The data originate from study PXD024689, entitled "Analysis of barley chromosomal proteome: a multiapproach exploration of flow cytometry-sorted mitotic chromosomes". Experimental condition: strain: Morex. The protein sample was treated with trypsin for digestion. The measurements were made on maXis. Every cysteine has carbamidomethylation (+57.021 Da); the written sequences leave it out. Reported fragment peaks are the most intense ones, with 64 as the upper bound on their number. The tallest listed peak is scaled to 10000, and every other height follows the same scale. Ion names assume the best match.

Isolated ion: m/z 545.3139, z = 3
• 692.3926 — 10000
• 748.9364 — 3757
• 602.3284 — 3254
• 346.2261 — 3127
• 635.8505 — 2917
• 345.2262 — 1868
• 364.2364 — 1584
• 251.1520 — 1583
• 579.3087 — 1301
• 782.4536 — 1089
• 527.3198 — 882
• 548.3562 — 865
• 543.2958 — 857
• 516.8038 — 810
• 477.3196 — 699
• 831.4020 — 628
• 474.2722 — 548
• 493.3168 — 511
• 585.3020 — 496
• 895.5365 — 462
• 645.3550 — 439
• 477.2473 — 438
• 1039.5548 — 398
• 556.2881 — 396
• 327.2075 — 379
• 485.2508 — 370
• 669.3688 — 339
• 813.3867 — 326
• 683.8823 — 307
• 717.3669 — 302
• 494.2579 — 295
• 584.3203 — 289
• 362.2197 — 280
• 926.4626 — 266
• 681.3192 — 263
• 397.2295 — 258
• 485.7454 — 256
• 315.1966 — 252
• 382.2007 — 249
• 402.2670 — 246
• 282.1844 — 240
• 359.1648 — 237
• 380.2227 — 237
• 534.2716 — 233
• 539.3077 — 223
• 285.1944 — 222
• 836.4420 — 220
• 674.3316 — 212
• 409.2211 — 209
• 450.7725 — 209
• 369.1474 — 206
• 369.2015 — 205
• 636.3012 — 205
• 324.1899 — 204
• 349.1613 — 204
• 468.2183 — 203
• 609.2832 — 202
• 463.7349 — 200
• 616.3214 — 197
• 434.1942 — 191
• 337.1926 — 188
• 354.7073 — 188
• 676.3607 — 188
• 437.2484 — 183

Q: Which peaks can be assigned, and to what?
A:
  251.1520 b2
  345.2262 y3
  346.2261 b3-H2O
  364.2364 b3
  402.2670 b7^2+
  450.7725 b8-NH3^2+
  474.2722 y4
  477.3196 b4
  485.2508 y8-H2O^2+
  485.7454 y8-NH3^2+
  494.2579 y8^2+
  516.8038 b9^2+
  539.3077 prec-H2O^3+
  548.3562 b5
  579.3087 y10^2+
  584.3203 y5-H2O
  585.3020 y5-NH3
  602.3284 y5
  635.8505 y11^2+
  645.3550 b11^2+
  683.8823 y12-NH3^2+
  692.3926 y12^2+
  748.9364 y13^2+
  813.3867 y7-H2O
  831.4020 y7

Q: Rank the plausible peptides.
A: HLLLAVRNDQELGR (near certain, 99%)

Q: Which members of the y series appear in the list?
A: y3, y4, y5, y7, y8, y10, y11, y12 and y13.

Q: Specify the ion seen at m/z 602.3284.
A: m/z 602.3284, ion y5, the last 5 residues (QELGR), charge 1+.

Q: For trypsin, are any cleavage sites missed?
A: After R7; 1 in total.

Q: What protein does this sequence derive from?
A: Histone H2A (A0A8I6XIJ3), residues 80 to 93; it is shared, with other genes numbering 19.